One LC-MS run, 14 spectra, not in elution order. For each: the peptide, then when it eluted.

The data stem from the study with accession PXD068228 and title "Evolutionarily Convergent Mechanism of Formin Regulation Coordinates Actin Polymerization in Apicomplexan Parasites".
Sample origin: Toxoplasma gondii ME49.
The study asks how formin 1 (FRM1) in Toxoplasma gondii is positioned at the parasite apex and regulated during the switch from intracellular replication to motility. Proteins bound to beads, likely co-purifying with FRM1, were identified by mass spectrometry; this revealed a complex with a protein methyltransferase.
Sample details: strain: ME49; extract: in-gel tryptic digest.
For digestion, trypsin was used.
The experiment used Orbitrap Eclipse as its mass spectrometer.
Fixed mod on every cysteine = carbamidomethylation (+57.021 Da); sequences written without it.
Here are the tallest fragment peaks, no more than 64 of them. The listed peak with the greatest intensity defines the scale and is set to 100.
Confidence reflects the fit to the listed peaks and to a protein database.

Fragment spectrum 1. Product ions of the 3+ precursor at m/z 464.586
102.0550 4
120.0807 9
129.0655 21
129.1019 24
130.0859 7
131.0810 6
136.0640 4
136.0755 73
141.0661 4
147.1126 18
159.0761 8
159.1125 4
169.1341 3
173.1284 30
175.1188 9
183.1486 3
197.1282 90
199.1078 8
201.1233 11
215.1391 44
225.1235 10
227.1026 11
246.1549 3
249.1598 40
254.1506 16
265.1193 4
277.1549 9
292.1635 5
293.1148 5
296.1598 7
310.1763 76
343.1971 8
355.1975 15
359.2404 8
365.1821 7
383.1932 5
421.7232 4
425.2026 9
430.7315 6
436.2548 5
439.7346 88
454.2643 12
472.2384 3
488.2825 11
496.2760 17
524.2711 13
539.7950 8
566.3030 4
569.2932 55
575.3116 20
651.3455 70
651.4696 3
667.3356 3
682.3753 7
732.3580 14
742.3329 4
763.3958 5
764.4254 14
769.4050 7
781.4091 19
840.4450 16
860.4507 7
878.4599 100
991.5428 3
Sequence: EIASLPEKVDYK, secure
Interpreted peaks:
- 102.0550: a1
- 129.1019: y1-18
- 130.0859: y1-17
- 131.0810: internal-AS-28
- 136.0755: imm. Y
- 141.0661: internal-AS-18
- 147.1126: y1
- 159.0761: internal-AS
- 173.1284: internal-SL-28
- 199.1078: internal-PE-28
- 201.1233: internal-SL
- 215.1391: a2
- 225.1235: b2-18
- 227.1026: internal-PE
- 292.1635: y2-18
- 296.1598: b3-18
- 310.1763: y2
- 343.1971: internal-KVD
- 355.1975: internal-PEK
- 383.1932: b4-18
- 425.2026: y3
- 430.7315: y7-18^2+
- 439.7346: y7^2+
- 454.2643: internal-PEKV
- 472.2384: internal-EKVD
- 496.2760: y8^2+
- 524.2711: y4
- 539.7950: y9^2+
- 566.3030: y10-18^2+
- 569.2932: internal-PEKVD
- 575.3116: y10^2+
- 732.3580: internal-PEKVDY
- 763.3958: y6-18
- 781.4091: y6
- 860.4507: y7-18
- 878.4599: y7
- 991.5428: y8
Elution time: 46.3 minutes

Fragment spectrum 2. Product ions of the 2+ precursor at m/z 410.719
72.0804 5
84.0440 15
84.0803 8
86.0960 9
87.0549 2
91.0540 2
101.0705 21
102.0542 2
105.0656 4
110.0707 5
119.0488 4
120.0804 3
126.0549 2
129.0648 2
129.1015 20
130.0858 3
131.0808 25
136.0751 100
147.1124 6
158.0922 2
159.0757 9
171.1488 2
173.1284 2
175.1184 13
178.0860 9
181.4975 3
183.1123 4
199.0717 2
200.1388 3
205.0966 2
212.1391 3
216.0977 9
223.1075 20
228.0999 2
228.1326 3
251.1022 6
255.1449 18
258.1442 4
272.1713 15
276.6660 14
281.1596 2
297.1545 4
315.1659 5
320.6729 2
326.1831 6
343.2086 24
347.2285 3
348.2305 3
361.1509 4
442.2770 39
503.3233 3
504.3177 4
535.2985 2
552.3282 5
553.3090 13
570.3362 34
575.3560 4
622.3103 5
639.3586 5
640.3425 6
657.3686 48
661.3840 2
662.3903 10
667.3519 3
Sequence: YSQVAPR, secure
Interpreted peaks:
- 72.0804: imm. V
- 84.0440: imm. Q-17
- 101.0705: imm. Q
- 136.0751: imm. Y
- 158.0922: y1-17
- 175.1184: y1
- 200.1388: internal-QV-28
- 216.0977: internal-SQ
- 223.1075: a2
- 228.1326: internal-QV
- 251.1022: b2
- 255.1449: y2-17
- 272.1713: y2
- 297.1545: internal-SQV-18
- 315.1659: internal-SQV
- 320.6729: y6-17^2+
- 326.1831: y3-17
- 343.2086: y3
- 361.1509: b3-18
- 442.2770: y4
- 553.3090: y5-17
- 570.3362: y5
- 639.3586: y6-18
- 640.3425: y6-17
- 657.3686: y6
Elution time: 13.3 minutes

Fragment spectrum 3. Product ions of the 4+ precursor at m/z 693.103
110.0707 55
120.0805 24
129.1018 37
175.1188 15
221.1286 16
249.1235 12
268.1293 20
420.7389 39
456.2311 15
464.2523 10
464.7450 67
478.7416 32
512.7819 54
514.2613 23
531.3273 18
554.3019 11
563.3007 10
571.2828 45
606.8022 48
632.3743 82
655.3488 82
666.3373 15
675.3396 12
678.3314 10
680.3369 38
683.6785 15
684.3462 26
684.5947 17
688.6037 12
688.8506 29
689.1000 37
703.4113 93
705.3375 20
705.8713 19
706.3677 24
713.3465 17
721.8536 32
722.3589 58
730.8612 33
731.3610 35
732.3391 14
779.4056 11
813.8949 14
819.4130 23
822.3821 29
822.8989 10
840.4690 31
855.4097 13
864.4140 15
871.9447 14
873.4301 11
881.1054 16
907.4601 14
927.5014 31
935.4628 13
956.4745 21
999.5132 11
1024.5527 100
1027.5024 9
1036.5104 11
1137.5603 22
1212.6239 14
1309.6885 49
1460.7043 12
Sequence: KGFQFNPHANAFTPSTPSHATAATLR, secure
Interpreted peaks:
- 110.0707: imm. H
- 120.0805: imm. F
- 175.1188: y1
- 221.1286: internal-FT-28
- 249.1235: internal-FT
- 420.7389: y8^2+
- 464.2523: y9^2+
- 478.7416: b8^2+
- 512.7819: y10^2+
- 514.2613: b9^2+
- 531.3273: y5
- 554.3019: y11-18^2+
- 563.3007: y11^2+
- 571.2828: b10^2+
- 606.8022: b11^2+
- 632.3743: y6
- 655.3488: y13^2+
- 680.3369: b12^2+
- 688.6037: precursor-18^4+
- 688.8506: precursor-17^4+
- 689.1000: precursor-17^4+ M+1
- 703.4113: y7
- 705.3375: b6-17
- 705.8713: y14^2+
- 706.3677: y14^2+ M+1
- 713.3465: b20^3+
- 721.8536: b13-18^2+
- 722.3589: b6
- 730.8612: b13^2+
- 731.3610: b13^2+ M+1
- 779.4056: y15^2+
- 813.8949: b15-18^2+
- 819.4130: b7
- 822.8989: b15^2+
- 840.4690: y8
- 864.4140: b16-18^2+
- 871.9447: y17^2+
- 873.4301: b16^2+
- 881.1054: y25^3+
- 907.4601: y18^2+
- 927.5014: y9
- 956.4745: b8
- 999.5132: a9
- 1024.5527: y10
- 1027.5024: b9
- 1212.6239: y12
- 1309.6885: y13
- 1460.7043: b13
Elution time: 56.6 minutes

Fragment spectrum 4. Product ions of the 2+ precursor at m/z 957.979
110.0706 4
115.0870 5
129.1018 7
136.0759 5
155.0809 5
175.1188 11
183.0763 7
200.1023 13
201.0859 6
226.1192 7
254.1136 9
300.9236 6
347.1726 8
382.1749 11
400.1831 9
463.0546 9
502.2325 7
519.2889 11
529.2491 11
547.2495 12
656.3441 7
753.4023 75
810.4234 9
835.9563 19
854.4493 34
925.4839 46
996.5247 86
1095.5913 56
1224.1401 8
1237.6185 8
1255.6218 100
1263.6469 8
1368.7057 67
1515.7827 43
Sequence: EAAQFLCVAATPHGSSLR, secure
Interpreted peaks:
- 110.0706: imm. H
- 175.1188: y1
- 183.0763: b2-18
- 200.1023: internal-AQ
- 201.0859: b2
- 254.1136: b3-18
- 347.1726: internal-AQF
- 382.1749: b4-18
- 400.1831: b4
- 519.2889: y5
- 547.2495: b5
- 656.3441: y6
- 753.4023: y7
- 854.4493: y8
- 925.4839: y9
- 996.5247: y10
- 1095.5913: y11
- 1237.6185: y12-18
- 1255.6218: y12
- 1368.7057: y13
- 1515.7827: y14
Elution time: 61.0 minutes

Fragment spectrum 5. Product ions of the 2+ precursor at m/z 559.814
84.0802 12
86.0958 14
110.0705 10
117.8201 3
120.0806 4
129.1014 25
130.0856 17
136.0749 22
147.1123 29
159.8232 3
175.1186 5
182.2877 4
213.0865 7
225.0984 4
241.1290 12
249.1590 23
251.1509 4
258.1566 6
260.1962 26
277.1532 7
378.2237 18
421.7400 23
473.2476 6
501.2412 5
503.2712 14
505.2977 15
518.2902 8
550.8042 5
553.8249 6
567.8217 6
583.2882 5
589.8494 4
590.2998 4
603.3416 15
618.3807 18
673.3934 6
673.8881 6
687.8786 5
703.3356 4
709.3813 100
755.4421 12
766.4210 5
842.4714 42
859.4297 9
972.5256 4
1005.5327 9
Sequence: LYSHLSTGLK, secure
Interpreted peaks:
- 84.0802: imm. K-17
- 86.0958: imm. L/I
- 110.0705: imm. H
- 129.1014: y1-18
- 130.0856: y1-17
- 136.0749: imm. Y
- 147.1123: y1
- 225.0984: internal-SH
- 249.1590: a2
- 251.1509: internal-HL
- 260.1962: y2
- 277.1532: b2
- 378.2237: y7^2+
- 421.7400: y8^2+
- 473.2476: a4
- 501.2412: b4
- 503.2712: y9^2+
- 505.2977: y5
- 550.8042: precursor-18^2+
- 618.3807: y6
- 755.4421: y7
- 842.4714: y8
- 859.4297: b8
- 1005.5327: y9
Elution time: 27.7 minutes

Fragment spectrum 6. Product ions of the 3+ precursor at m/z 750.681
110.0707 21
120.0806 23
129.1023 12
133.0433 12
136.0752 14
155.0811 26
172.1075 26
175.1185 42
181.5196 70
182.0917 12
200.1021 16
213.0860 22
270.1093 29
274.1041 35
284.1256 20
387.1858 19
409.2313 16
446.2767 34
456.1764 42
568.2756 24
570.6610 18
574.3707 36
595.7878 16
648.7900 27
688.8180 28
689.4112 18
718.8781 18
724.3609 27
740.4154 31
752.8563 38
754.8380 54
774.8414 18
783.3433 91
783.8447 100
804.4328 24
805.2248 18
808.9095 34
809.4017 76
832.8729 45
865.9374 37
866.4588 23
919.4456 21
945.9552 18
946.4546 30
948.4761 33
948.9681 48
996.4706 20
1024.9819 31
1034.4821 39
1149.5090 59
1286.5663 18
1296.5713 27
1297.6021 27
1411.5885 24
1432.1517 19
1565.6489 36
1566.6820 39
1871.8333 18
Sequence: QATDGIVGPDFDDDDDKTGLR, secure
Interpreted peaks:
- 120.0806: imm. F
- 155.0811: internal-GP
- 172.1075: a2
- 175.1185: y1
- 182.0917: b2-18
- 200.1021: b2
- 213.0860: internal-PD
- 270.1093: internal-GPD
- 274.1041: internal-TDG
- 284.1256: b3-17
- 387.1858: internal-TDGI
- 446.2767: y4
- 456.1764: b5-17
- 568.2756: b6-18
- 574.3707: y5
- 648.7900: y11^2+
- 724.3609: b8-18
- 754.8380: y13^2+
- 774.8414: y14-17^2+
- 783.3433: y14^2+
- 783.8447: y14^2+ M+1
- 804.4328: y7
- 832.8729: y15^2+
- 919.4456: y8
- 1034.4821: y9
- 1149.5090: y10
- 1296.5713: y11
- 1411.5885: y12
- 1565.6489: y14
Elution time: 63.5 minutes

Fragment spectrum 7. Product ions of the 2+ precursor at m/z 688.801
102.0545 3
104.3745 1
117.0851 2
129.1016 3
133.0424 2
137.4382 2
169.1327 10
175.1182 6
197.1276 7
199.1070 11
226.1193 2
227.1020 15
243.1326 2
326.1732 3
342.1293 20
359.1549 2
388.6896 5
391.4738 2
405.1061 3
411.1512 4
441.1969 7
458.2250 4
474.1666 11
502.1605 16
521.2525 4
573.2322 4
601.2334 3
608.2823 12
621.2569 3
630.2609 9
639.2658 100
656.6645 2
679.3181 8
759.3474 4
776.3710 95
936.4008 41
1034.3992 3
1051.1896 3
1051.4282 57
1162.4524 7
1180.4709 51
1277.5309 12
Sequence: VPEDCPASCSVR, secure
Interpreted peaks:
- 102.0545: imm. E
- 133.0424: imm. C(cam)
- 169.1327: a2
- 175.1182: y1
- 197.1276: b2
- 199.1070: internal-PE-28
- 227.1020: internal-PE
- 326.1732: b3
- 342.1293: internal-PED
- 388.6896: y7^2+
- 405.1061: internal-EDC
- 441.1969: b4
- 502.1605: internal-PEDC
- 521.2525: y4
- 573.2322: a5
- 601.2334: b5
- 608.2823: y5
- 630.2609: y11-18^2+
- 639.2658: y11^2+
- 679.3181: y6
- 759.3474: y7-17
- 776.3710: y7
- 936.4008: y8
- 1034.3992: y9-17
- 1051.4282: y9
- 1162.4524: y10-18
- 1180.4709: y10
- 1277.5309: y11
Elution time: 19.5 minutes

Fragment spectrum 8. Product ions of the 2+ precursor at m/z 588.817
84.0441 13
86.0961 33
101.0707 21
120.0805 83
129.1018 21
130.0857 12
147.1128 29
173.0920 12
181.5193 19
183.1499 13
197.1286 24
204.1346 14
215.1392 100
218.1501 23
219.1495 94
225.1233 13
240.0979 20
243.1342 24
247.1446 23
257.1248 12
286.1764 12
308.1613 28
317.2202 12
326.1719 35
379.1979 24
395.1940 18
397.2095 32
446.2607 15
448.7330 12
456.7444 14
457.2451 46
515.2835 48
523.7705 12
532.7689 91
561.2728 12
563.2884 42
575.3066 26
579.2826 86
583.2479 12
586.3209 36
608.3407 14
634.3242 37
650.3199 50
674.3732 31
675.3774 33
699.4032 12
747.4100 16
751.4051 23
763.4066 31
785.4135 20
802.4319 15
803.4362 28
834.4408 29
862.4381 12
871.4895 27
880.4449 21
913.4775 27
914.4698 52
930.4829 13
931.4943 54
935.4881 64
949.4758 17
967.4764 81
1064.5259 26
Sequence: FVQQVEDIAK, secure
Interpreted peaks:
- 84.0441: imm. E-18
- 86.0961: imm. L/I
- 101.0707: imm. Q
- 120.0805: imm. F
- 129.1018: y1-18
- 130.0857: y1-17
- 147.1128: y1
- 218.1501: y2
- 219.1495: a2
- 247.1446: b2
- 446.2607: y4
- 456.7444: y8-18^2+
- 515.2835: y9^2+
- 575.3066: y5
- 674.3732: y6
- 802.4319: y7
- 930.4829: y8
Looks chimeric with: ELTSLAPSTMK (2+), giving b2 243.1342, y5 563.2884, y6 634.3242, y7 747.4100, y8 834.4408, y9 935.4881
Elution time: 48.2 minutes

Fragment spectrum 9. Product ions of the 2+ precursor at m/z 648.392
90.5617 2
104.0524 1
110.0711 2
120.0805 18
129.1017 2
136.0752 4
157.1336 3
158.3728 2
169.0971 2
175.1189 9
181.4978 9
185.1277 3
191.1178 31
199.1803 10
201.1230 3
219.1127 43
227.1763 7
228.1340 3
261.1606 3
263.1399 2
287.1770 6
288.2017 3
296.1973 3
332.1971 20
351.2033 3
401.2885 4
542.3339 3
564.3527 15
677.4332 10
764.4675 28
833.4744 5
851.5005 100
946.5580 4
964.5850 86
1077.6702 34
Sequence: AFILSSLYIIR, secure
Interpreted peaks:
- 120.0805: imm. F
- 136.0752: imm. Y
- 175.1189: y1
- 191.1178: a2
- 199.1803: internal-IL-28
- 201.1230: internal-LS
- 219.1127: b2
- 227.1763: internal-IL
- 261.1606: internal-FI
- 288.2017: y2
- 332.1971: b3
- 401.2885: y3
- 564.3527: y4
- 677.4332: y5
- 764.4675: y6
- 851.5005: y7
- 964.5850: y8
- 1077.6702: y9
Elution time: 102.4 minutes

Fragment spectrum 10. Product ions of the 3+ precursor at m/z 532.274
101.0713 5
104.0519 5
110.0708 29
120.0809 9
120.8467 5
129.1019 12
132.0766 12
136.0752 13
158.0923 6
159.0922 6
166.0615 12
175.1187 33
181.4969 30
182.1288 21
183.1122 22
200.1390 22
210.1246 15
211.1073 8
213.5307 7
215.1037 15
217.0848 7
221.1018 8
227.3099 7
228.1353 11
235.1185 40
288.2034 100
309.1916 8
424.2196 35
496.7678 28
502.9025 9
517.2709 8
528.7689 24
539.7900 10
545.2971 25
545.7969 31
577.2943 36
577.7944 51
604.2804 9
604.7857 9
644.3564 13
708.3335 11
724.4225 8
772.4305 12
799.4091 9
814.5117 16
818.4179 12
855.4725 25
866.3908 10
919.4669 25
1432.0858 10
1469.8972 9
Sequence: QVVDPHM[Oxidation]QLQDIR, secure
Interpreted peaks:
- 101.0713: a1
- 104.0519: imm. M
- 110.0708: imm. H
- 158.0923: y1-17
- 175.1187: y1
- 200.1390: a2
- 210.1246: b2-18
- 211.1073: b2-17
- 215.1037: internal-VD
- 228.1353: b2
- 235.1185: internal-PH
- 288.2034: y2
- 309.1916: b3-18
- 424.2196: b4-18
- 496.7678: y8-64^2+
- 528.7689: y8^2+
- 545.2971: y9-64^2+
- 545.7969: y9-64^2+ M+1
- 577.2943: y9^2+
- 577.7944: y9^2+ M+1
- 772.4305: y6
- 855.4725: y7-64
- 919.4669: y7
Elution time: 41.7 minutes

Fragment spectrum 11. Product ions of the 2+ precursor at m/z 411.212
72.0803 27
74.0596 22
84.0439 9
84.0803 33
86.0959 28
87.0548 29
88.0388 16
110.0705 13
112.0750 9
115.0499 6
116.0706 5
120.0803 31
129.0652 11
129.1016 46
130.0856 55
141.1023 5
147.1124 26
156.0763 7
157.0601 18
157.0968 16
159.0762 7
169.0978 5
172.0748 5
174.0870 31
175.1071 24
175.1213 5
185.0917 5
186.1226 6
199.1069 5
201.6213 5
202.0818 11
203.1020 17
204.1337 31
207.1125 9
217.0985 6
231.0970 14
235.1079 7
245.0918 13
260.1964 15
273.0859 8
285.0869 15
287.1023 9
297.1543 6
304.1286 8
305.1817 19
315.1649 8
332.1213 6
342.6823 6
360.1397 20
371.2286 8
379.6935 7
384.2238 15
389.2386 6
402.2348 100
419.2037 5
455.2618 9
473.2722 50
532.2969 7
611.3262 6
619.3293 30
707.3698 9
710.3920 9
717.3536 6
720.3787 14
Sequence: NSFAPTGK, secure
Interpreted peaks:
- 74.0596: imm. T
- 84.0803: imm. K-17
- 87.0548: a1
- 120.0803: imm. F
- 129.1016: y1-18
- 130.0856: y1-17
- 141.1023: internal-AP-28
- 147.1124: y1
- 159.0762: internal-TG
- 169.0978: internal-AP
- 174.0870: a2
- 186.1226: y2-18
- 199.1069: internal-PT
- 201.6213: y4^2+
- 202.0818: b2
- 204.1337: y2
- 207.1125: internal-SF-28
- 217.0985: internal-SF-18
- 235.1079: internal-SF
- 305.1817: y3
- 332.1213: b3-17
- 384.2238: y4-18
- 402.2348: y4
- 455.2618: y5-18
- 473.2722: y5
- 707.3698: y7
Elution time: 14.9 minutes

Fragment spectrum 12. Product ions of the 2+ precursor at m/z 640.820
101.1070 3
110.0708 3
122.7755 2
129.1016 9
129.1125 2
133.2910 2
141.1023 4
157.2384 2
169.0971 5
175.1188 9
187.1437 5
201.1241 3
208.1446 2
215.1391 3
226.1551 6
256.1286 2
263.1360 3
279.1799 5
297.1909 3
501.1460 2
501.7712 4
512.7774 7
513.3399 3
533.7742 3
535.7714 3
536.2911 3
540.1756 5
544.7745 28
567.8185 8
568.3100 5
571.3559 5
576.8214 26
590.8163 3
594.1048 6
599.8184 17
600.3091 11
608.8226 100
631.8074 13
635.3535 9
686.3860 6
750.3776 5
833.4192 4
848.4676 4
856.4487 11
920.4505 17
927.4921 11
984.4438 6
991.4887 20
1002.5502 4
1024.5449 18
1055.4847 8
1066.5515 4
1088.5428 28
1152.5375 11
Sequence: KPASM[Oxidation]DVTLM[Oxidation]R, secure
Interpreted peaks:
- 101.1070: a1
- 129.1125: imm. R
- 175.1188: y1
- 208.1446: b2-18
- 226.1551: b2
- 279.1799: b3-18
- 297.1909: b3
- 536.2911: y4
- 571.3559: y5-64
- 608.8226: precursor-64^2+
- 631.8074: precursor-18^2+
- 635.3535: y5
- 686.3860: y6-64
- 750.3776: y6
- 833.4192: y7-64
- 920.4505: y8-64
- 984.4438: y8
- 991.4887: y9-64
- 1055.4847: y9
- 1088.5428: y10-64
- 1152.5375: y10
Elution time: 16.1 minutes

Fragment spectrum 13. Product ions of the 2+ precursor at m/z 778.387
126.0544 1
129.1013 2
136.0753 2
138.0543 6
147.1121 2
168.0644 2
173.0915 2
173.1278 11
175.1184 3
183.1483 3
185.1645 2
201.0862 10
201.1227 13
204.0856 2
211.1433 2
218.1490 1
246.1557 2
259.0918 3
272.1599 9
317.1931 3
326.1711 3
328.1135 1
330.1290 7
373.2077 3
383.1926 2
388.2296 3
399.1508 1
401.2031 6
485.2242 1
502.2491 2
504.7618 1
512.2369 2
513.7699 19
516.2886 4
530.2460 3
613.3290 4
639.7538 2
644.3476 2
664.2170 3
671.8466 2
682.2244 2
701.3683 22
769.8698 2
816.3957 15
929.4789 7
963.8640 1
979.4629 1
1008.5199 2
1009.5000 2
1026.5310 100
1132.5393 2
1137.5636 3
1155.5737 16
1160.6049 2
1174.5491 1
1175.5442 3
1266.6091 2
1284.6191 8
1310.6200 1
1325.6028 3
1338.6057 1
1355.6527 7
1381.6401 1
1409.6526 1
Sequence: SLAEEPLDGQQAAAR, secure
Interpreted peaks:
- 173.0915: internal-AE-28
- 173.1278: a2
- 175.1184: y1
- 183.1483: internal-PL-28
- 201.0862: internal-AE
- 201.1227: b2
- 211.1433: internal-PL
- 246.1557: y2
- 259.0918: internal-EE
- 272.1599: b3
- 317.1931: y3
- 326.1711: internal-PLD
- 330.1290: internal-AEE
- 373.2077: a4
- 383.1926: b4-18
- 388.2296: y4
- 401.2031: b4
- 502.2491: a5
- 504.7618: y10-18^2+
- 512.2369: b5-18
- 513.7699: y10^2+
- 516.2886: y5
- 530.2460: b5
- 644.3476: y6
- 701.3683: y7
- 769.8698: precursor-17^2+
- 816.3957: y8
- 929.4789: y9
- 1008.5199: y10-18
- 1009.5000: y10-17
- 1026.5310: y10
- 1137.5636: y11-18
- 1155.5737: y11
- 1266.6091: y12-18
- 1284.6191: y12
- 1310.6200: b13
- 1355.6527: y13
Elution time: 40.2 minutes

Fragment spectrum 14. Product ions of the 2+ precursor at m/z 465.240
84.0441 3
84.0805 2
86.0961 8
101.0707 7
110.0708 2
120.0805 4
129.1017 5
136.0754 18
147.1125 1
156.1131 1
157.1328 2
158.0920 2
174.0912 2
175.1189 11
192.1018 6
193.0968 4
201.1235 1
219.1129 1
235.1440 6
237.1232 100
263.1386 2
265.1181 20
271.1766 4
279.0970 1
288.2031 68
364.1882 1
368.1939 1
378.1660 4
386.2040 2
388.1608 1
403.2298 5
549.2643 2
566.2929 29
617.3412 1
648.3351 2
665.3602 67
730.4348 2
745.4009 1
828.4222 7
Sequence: TYVYDLR, secure
Interpreted peaks:
- 86.0961: imm. L/I
- 136.0754: imm. Y
- 158.0920: y1-17
- 175.1189: y1
- 235.1440: internal-YV-28
- 237.1232: a2
- 263.1386: internal-YV
- 265.1181: b2
- 271.1766: y2-17
- 279.0970: internal-YD
- 288.2031: y2
- 364.1882: b3
- 378.1660: internal-VYD
- 386.2040: y3-17
- 403.2298: y3
- 549.2643: y4-17
- 566.2929: y4
- 648.3351: y5-17
- 665.3602: y5
- 828.4222: y6
Elution time: 42.5 minutes